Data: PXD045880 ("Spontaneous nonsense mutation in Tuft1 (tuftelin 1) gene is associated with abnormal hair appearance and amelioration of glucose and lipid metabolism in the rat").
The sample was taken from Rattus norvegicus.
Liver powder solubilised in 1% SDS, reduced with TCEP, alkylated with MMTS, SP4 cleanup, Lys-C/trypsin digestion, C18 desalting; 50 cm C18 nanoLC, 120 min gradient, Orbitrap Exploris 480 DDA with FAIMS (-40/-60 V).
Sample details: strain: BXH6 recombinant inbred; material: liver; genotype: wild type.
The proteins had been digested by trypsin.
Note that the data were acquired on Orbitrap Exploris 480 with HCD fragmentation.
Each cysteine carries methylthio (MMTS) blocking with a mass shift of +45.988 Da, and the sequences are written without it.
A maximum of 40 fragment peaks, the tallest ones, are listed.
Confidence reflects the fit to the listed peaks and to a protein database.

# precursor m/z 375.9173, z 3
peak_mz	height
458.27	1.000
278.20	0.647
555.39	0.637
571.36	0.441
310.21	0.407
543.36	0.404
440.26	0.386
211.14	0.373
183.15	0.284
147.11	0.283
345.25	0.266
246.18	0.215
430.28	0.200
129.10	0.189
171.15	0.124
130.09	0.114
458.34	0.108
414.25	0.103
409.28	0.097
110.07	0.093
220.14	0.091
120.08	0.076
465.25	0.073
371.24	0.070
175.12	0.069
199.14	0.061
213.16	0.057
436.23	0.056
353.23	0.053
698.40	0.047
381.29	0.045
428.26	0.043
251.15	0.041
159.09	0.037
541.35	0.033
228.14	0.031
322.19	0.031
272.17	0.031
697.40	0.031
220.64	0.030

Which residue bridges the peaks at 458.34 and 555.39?
That is a gap of 97.05, so it matches proline (P) (residue mass 97.05).

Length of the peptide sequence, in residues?
Its length is 10 residues.

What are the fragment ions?
129.10  y1-H2O
130.09  y1-NH3
147.11  y1
171.15  internal VV-CO
183.15  internal LP-CO
199.14  internal VV
211.14  internal LP
213.16  internal IV
246.18  y2
278.20  y5²⁺
310.21  internal PIV
345.25  y3
353.23  b3-H2O
371.24  b3
409.28  internal PIVV
430.28  a4
440.26  b4-H2O
458.27  b4
458.34  y4
543.36  a5
555.39  y5
571.36  b5

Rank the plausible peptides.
{"RLTSLPIVVK": 0.99}

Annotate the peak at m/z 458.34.
Ion y4 is the peak at m/z 458.34: the last 4 residues (IVVK), charge 1+.